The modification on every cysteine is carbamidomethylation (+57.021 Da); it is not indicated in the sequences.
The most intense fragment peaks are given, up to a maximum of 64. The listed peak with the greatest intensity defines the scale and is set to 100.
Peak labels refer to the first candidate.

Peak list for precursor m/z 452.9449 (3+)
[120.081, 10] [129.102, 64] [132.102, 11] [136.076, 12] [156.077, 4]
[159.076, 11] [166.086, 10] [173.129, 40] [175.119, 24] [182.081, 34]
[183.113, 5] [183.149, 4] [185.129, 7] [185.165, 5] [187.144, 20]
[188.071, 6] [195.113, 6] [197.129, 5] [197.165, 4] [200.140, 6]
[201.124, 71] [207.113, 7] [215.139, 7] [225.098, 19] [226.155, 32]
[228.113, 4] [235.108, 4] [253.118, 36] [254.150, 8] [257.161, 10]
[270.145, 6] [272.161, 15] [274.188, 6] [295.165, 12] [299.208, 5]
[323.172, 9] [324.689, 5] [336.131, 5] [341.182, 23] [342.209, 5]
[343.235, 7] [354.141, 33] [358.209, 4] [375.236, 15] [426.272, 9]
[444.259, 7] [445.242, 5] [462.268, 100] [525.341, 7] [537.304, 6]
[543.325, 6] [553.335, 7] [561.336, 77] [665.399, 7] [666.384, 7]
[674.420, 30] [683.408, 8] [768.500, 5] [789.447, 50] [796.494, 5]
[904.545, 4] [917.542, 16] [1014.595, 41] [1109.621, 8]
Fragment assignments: 175.119 (y1); 274.188 (y2); 375.236 (y3); 462.268 (y4); 561.336 (y5); 674.420 (y6); 789.447 (y7); 917.542 (y8); 1014.595 (y9); 343.235 (b3); 683.408 (b6); 342.209 (b6(2+)); 796.494 (b7); 257.161 (y2-NH3); 358.209 (y3-NH3); 444.259 (y4-H2O); 445.242 (y4-NH3); 543.325 (y5-H2O); 665.399 (b6-H2O); 666.384 (b6-NH3); 768.500 (a7); 173.129 (int TV-CO); 183.113 (int TV-H2O); 187.144 (int TL-CO); 197.129 (int TL-H2O); 201.124 (int TV); 215.139 (int TL); 226.155 (int PK); 341.182 (int PKD); 553.335 (int PKDIV)
Sequences that fit:
#1 KTLPKDIVSTVR [confident]
Modifications: none
Elemental formula: C60H109N17O18
Monoisotopic mass: 1355.8136 Da
Intensity explained: 62%
Bonds covered: 9 of 11
Neutral mass: 1355.813 Da
Specificity: one end was not made by the enzyme

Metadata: This sample is of Caenorhabditis elegans origin. Experimental condition: strain: syp-4::ha(ie29); gfp::cosa-1(meIs8); genotype: HA-tagged SYP-4, GFP-tagged COSA-1; material: meiotic nuclei from germline; time: young adult (48 hours after L1); medium: peptone-enriched nematode growth medium with E. coli OP50; treatment: bait: anti-HA antibody (SYP-4::HA); extract: anti-HA immunoprecipitation, in-gel digestion. Enzyme used for proteolysis: chymotrypsin.